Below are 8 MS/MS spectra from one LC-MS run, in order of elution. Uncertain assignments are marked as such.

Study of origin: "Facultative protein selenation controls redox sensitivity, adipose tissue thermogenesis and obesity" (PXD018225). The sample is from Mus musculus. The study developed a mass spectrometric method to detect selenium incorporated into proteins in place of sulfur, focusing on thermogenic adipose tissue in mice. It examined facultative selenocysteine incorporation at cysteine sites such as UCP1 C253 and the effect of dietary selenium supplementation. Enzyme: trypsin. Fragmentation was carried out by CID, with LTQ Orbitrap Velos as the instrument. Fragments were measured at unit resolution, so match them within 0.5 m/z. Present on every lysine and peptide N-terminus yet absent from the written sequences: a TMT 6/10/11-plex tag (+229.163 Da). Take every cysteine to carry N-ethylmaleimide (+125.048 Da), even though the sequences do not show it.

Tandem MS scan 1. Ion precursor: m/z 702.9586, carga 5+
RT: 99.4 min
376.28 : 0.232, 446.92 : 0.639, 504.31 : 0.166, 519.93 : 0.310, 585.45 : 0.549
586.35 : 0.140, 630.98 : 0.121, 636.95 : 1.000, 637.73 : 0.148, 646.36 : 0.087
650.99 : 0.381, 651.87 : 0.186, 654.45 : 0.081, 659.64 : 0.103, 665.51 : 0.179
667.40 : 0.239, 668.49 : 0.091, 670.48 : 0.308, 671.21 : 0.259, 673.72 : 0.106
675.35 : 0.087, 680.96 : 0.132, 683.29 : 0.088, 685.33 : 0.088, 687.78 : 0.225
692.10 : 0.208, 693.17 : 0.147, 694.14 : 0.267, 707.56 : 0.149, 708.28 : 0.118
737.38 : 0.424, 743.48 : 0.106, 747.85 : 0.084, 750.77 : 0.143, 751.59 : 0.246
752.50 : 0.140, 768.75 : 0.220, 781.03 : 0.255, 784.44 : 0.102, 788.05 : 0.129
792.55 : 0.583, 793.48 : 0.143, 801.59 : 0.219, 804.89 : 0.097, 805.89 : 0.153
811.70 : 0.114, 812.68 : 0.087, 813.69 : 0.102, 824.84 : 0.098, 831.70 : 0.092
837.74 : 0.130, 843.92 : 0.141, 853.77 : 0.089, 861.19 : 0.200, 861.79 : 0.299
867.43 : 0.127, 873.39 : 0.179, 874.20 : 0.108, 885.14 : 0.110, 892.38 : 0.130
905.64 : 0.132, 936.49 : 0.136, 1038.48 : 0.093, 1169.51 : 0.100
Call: SNSEPFFMMISTPAPHSPWTAAPQYQK as its M+2 isotope
Chance of being right: 0.90
Peak annotations: y15+++ at 636.95, y5++ at 446.92, b8++ at 585.45, y18+++ at 737.38, b9++ at 650.99, b7++ at 519.93, y16+++ at 670.48, y3 at 667.40, y1 at 376.28, y2 at 504.31, y5 at 892.38, b8 at 1169.51, b7 at 1038.48, y3 M+1 at 668.49

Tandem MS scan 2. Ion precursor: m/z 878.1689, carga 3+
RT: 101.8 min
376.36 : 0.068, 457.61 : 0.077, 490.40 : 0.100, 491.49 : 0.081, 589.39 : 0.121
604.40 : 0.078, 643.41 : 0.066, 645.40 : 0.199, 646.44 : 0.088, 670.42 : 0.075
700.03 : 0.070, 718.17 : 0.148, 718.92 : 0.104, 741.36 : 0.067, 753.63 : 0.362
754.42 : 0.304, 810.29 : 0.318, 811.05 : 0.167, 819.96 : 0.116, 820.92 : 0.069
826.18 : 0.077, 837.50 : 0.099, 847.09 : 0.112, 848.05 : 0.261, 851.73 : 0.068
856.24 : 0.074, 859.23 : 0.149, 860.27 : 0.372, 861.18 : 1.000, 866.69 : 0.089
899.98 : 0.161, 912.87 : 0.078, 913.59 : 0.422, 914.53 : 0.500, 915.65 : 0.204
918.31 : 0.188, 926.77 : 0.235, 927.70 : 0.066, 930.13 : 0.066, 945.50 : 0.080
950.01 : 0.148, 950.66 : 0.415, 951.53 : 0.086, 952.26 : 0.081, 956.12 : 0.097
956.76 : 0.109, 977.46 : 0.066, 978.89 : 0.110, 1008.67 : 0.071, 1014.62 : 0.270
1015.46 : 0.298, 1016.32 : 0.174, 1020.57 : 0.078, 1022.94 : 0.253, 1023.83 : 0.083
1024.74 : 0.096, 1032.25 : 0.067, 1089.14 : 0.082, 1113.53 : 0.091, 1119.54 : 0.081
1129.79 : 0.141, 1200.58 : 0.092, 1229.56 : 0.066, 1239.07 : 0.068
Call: FLPGYVGGVQ(+0.98)EGAITPAGVVNK
Chance of being right: 0.80
Could also be: none of these (confidence 0.20)
Peak annotations: y7 at 913.59, b15++ at 860.27, b13++ at 753.63, b14++ at 810.29, y8 at 1014.62, b19++ at 1022.94, b16-H2O++ at 899.98, b12++ at 718.17, y3 at 589.39, y2 or b2 at 490.40, b9 at 1119.54, b7-H2O at 945.50, b8 at 1020.57, y4-H2O at 670.42, y1 at 376.36

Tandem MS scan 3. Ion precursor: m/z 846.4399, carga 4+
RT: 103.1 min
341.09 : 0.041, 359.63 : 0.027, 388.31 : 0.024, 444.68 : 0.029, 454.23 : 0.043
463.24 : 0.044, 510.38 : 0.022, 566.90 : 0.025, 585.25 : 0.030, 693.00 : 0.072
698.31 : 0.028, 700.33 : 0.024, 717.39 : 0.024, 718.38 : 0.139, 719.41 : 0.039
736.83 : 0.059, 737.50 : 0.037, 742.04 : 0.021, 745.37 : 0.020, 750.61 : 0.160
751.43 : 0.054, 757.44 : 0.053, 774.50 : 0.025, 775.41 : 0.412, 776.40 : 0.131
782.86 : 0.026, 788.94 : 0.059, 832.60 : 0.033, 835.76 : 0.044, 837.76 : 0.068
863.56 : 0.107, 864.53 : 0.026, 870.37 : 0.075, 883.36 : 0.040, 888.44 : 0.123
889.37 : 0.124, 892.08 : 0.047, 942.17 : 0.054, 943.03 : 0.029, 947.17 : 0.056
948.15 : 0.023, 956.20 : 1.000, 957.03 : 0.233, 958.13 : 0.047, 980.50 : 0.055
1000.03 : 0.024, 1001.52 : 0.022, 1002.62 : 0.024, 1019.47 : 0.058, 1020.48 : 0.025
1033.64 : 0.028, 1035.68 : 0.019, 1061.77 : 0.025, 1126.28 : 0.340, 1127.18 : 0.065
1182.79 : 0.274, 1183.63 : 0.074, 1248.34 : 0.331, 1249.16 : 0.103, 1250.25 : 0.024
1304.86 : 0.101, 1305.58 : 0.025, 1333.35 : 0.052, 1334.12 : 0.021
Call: NIFSFYLNRDPEGQPGGELMLGGTD(-18.01)SK
Chance of being right: 0.60
Could also be: NIFSFYLNRDPEGQPGGELMLGGT(-18.01)DSK (confidence 0.20); none of these (confidence 0.20)
The site of the modification is ambiguous.
Peak annotations (first sequence): b14++ at 956.20, y6 at 775.41, b18++ at 1126.28, b20++ at 1248.34, b19++ or y21-H2O++ at 1182.79, b10++ at 750.61, y5 at 718.38, y6 M+1 at 776.40, y7 at 888.44, b12++ at 863.56, b21++ at 1304.86, y13++ at 736.83, y8 at 1019.47, b22++ at 1333.35, y2 at 463.24, y5 M+1 at 719.41, y8 M+1 at 1020.48, y18++ at 1000.03, y5-H2O at 700.33

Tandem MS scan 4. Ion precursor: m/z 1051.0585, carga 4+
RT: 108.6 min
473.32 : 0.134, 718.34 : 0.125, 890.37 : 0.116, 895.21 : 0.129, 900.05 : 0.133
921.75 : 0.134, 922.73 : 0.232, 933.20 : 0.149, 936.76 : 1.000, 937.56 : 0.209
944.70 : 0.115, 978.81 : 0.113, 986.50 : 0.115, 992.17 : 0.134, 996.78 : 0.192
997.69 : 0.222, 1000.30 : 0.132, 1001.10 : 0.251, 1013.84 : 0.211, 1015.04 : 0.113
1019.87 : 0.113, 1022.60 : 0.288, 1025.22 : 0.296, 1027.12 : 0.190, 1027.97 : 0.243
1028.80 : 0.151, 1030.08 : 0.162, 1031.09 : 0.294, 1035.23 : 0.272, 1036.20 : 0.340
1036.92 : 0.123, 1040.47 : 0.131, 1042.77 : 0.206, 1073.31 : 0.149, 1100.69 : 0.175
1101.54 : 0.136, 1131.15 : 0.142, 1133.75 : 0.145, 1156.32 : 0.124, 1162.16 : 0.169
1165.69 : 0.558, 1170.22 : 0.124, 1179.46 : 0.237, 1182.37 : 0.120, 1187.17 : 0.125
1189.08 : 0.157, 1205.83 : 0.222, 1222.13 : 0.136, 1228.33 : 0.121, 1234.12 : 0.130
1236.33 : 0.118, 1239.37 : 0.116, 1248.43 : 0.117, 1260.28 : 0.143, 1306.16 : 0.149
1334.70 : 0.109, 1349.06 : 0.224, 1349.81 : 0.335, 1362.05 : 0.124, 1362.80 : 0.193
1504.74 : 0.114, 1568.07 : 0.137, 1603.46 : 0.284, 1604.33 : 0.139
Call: FILDGWHEM(+15.99)EPENPLFQPSPSMNNLVAQKK as its M+1 isotope
Chance of being right: 0.25
Could also be: FILDGWHEM(+15.99)EPEN(+0.98)PLFQPSPSMNNLVAQKK (confidence 0.20); FILDGWHEM(+15.99)EPENPLFQ(+0.98)PSPSMNNLVAQKK (confidence 0.05); none of these (confidence 0.50)
Peak annotations (first sequence): y13++ at 936.76, b15++ at 1027.97, y17++ at 1179.46, b13++ at 922.73, b21++ or y20++ at 1349.06, b4 at 718.34, y18++ at 1236.33

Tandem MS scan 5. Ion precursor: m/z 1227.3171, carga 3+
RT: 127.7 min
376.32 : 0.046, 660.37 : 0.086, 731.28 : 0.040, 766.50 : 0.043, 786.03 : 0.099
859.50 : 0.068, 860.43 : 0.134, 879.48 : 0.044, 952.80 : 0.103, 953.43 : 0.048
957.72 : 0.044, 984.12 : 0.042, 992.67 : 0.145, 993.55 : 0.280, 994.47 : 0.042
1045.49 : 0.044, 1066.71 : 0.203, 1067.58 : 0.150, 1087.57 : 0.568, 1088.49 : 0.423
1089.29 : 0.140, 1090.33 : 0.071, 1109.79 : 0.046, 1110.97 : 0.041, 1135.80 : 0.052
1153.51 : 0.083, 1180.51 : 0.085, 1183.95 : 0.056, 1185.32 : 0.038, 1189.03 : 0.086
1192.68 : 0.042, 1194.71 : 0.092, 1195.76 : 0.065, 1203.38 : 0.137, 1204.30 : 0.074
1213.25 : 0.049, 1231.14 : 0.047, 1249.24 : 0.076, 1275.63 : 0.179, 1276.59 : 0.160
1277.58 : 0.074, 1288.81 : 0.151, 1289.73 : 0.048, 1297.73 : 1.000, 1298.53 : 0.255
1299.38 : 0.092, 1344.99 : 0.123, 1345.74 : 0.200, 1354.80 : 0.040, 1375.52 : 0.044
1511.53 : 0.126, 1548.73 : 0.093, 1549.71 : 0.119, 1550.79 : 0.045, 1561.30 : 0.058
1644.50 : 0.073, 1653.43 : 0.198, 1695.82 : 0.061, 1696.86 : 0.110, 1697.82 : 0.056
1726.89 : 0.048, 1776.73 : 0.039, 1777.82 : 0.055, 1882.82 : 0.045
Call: GHHVAQLDPLGILDADLDSSVPADIISSTDK plus a sodium ion in place of a proton (+21.982 Da), site not determined
Chance of being right: 0.90
Peak annotations: b10 at 1297.73, b8 at 1087.57, b8 M+1 at 1088.49, b18++ at 1066.71, y24-H2O++ at 1345.74, y10 at 1275.63, y10 M+1 at 1276.59, y7 at 992.67, b21++ at 1203.38, b24++ at 1344.99, b16++ at 952.80, y13 at 1548.73, b4 at 660.37, b20++ at 1153.51, b6 at 859.50, b14 at 1695.82, y1 at 376.32, y16++ at 957.72, y6 at 879.48, y5 at 766.50, y17-H2O++ at 984.12, y15 at 1776.73

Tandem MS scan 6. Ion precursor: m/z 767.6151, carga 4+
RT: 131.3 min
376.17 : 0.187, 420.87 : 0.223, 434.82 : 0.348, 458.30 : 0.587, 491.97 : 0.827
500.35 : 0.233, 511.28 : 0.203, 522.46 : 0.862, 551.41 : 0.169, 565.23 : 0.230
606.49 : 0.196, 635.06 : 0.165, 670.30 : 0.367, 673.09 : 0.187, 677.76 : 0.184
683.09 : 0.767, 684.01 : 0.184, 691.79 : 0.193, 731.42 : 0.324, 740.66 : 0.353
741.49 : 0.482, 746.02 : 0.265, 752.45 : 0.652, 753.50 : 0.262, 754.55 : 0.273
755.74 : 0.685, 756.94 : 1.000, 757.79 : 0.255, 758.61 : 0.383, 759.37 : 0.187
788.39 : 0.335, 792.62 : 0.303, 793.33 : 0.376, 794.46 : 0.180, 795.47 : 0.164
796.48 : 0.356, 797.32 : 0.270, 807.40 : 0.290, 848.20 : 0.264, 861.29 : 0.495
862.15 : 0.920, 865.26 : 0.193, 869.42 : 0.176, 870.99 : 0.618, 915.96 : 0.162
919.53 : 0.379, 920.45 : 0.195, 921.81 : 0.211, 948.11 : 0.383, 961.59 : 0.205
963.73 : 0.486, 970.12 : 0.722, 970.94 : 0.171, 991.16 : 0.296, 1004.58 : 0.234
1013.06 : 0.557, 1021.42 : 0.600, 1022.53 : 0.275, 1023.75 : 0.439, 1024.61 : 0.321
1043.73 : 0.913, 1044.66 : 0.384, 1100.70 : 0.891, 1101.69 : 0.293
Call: LDWSHNFTNMLGYTDPQFTELMR, carrying a sodium ion in place of a proton (+21.982 Da) at an undetermined site
Chance of being right: 0.40
Could also be: none of these (confidence 0.60)
Peak annotations: y17++ at 1043.73, y18++ at 1100.70, b6++ at 491.97, y16++ at 970.12, y21+++ at 870.99, y8 at 1021.42, b2 at 458.30, y15++ at 919.53, y6 at 796.48, y12++ at 740.66, b5++ at 434.82, b4 at 731.42, y8 M+1 at 1022.53, y8-NH3 at 1004.58, b7++ at 565.23, y8++ at 511.28, b9++ at 673.09

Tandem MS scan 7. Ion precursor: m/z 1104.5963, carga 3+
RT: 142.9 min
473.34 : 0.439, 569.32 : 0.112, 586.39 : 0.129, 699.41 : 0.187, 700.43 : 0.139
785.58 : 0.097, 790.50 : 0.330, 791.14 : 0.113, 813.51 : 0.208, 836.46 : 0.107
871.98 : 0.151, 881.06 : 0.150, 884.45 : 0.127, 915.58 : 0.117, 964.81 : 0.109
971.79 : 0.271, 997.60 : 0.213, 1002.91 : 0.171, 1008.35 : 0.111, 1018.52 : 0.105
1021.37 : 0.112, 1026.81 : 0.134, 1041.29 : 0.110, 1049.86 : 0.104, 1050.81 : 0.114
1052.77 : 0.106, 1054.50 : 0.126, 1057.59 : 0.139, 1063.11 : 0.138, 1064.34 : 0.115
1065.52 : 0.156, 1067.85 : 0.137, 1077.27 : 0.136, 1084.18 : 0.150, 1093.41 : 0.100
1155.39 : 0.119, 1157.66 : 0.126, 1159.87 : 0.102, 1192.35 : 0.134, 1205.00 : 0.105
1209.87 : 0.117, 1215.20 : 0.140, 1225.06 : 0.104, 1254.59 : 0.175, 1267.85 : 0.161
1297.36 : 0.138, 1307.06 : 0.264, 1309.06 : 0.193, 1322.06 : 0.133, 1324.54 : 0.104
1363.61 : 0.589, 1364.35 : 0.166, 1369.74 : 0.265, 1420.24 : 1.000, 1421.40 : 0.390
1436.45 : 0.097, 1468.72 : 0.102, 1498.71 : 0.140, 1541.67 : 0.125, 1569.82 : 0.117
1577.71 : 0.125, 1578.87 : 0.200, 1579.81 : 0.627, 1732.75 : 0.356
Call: SGTD(-18.01)GAIALTGVDEAYPLEEFQHLLPK
Chance of being right: 0.45
Could also be: S(-18.01)GTDGAIALTGVDEAYPLEEFQHLLPK (confidence 0.20); SGT(-18.01)DGAIALTGVDEAYPLEEFQHLLPK (confidence 0.15); none of these (confidence 0.20)
The site of the modification is ambiguous.
Peak annotations (first sequence): b25++ at 1420.24, y11 at 1579.81, b24++ at 1363.61, y2 at 473.34, b16 at 1732.75, y11++ at 790.50, y9 or b13 at 1369.74, b23++ or y21++ at 1307.06, b9 at 997.60, b7 at 813.51, y4 at 699.41, b12 at 1254.59, b14 at 1498.71, y3 at 586.39, b8 at 884.45, b11 at 1155.39, b17++ at 915.58, b15 at 1569.82, y3-NH3 at 569.32, y6 at 964.81, y5 at 836.46, b26++ at 1468.72, b15++ at 785.58

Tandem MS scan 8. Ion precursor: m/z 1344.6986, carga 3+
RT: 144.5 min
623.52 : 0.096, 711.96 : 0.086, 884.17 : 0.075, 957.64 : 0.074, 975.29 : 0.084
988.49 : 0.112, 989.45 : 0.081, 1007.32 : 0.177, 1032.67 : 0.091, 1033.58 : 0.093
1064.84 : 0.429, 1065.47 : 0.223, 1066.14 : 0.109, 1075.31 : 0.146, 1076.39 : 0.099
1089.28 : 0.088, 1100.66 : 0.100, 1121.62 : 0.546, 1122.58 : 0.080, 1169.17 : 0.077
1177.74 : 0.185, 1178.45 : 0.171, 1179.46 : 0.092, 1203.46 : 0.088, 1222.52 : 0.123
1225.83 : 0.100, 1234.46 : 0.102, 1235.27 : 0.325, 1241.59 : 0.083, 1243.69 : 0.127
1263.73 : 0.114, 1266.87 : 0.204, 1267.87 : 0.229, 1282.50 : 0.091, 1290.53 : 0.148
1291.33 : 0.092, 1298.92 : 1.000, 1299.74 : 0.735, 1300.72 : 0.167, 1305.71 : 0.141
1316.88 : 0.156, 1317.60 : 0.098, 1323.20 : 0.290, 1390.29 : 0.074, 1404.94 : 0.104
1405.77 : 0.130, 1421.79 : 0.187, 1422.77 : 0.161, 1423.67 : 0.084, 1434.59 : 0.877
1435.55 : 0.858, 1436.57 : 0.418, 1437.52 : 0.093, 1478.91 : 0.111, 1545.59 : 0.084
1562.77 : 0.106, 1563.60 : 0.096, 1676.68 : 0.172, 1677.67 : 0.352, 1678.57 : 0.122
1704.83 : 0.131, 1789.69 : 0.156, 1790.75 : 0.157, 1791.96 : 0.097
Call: EKGTLLYGTPTM(+15.99)FVDILNQPDFSSYDFTSIR as its M+2 isotope
Chance of being right: 0.50
Could also be: EKGTLLYGTPTM(+15.99)FVDILN(+0.98)QPDFSSYDFTSIR as its M+1 isotope (confidence 0.35); EKGTLLYGTP(+15.99)TMFVDILNQPDFSSYDFTSIR as its M+2 isotope (confidence 0.10); EKGTLLYGTPTM(+15.99)FVDILNQ(+0.98)PDFSSYDFTSIR as its M+1 isotope (confidence 0.05)
Peak annotations (first sequence): b19++ at 1298.92, y12 at 1434.59, y12 M+1 at 1435.55, b15++ at 1064.84, b9 at 1421.79, b17++ at 1177.74, y14 at 1676.68, b9 M+1 at 1422.77, y15 M+1 at 1790.75, y15 at 1789.69, y9 at 1075.31, b26++ at 1704.83, y10 at 1222.52, b7 at 1263.73, y8 at 988.49, y13 at 1562.77, b21++ at 1404.94, b6 at 1100.66, b18-H2O++ at 1225.83, y9 M+1 at 1076.39, y13 M+1 at 1563.60, y13-NH3 at 1545.59, y8 M+1 at 989.45, b12++ at 884.17, b13++ at 957.64